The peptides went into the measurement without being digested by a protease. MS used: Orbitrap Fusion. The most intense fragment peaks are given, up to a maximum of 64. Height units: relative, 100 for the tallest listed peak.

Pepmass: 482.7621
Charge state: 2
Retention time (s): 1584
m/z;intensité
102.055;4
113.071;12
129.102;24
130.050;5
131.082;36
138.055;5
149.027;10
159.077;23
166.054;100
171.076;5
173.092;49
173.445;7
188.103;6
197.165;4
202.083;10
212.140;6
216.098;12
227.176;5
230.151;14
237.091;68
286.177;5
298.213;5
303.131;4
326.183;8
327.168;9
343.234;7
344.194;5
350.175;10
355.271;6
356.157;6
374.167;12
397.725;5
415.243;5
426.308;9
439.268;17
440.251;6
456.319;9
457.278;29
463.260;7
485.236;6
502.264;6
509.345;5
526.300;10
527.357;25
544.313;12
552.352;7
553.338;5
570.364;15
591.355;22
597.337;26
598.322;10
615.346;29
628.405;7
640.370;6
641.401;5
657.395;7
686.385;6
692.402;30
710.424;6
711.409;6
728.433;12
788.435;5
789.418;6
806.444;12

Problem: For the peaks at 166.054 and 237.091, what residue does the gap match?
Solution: The two peaks differ by 71.037; this matches alanine (A), residue mass 71.037.

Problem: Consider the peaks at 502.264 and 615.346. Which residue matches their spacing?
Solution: Gap: 113.082 | Match: leucine or isoleucine (L/I) | Residue mass: 113.084

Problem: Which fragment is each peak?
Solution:
166.054 → y1 +M[+15.9949]
237.091 → y2 +A
350.175 → y3 +I
463.260 → y4 +L
591.355 → y5 +K
692.402 → y6 +T
806.444 → y7 +N
159.077 → b2 +AS
374.167 → b4 +NT
502.264 → b5 +K
615.346 → b6 +L
728.433 → b7 +I
102.055 → y1-CH4SO
173.092 → y2-CH4SO
286.177 → y3-CH4SO
527.357 → y5-CH4SO
628.405 → y6-CH4SO
788.435 → y7-H2O
789.418 → y7-NH3
356.157 → b4-H2O
485.236 → b5-NH3
597.337 → b6-H2O
598.322 → b6-NH3
710.424 → b7-H2O
711.409 → b7-NH3
131.082 → a2
188.103 → NT-CO internal
202.083 → SN internal
212.140 → TK-H2O internal
216.098 → NT internal
227.176 → LI internal
230.151 → TK internal
298.213 → LIA internal
303.131 → SNT internal
326.183 → NTK-H2O internal
343.234 → TKL internal
344.194 → NTK internal
355.271 → KLI internal
426.308 → KLIA internal
456.319 → TKLI internal
457.278 → NTKL internal

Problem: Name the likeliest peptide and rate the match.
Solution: ASNTKLIAM[+15.9949]
Chance of being right: 99%

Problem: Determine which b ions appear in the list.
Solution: b2, b4, b5, b6 and b7.

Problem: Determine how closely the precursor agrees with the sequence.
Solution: The computed m/z is 482.7602; the error is therefore +3.9 ppm.

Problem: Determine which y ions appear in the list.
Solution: y1, y2, y3, y4, y5, y6 and y7.

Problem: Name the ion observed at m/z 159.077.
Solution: Peak at m/z 159.077, assigned b2: the first 2 residues (AS), charge 1+.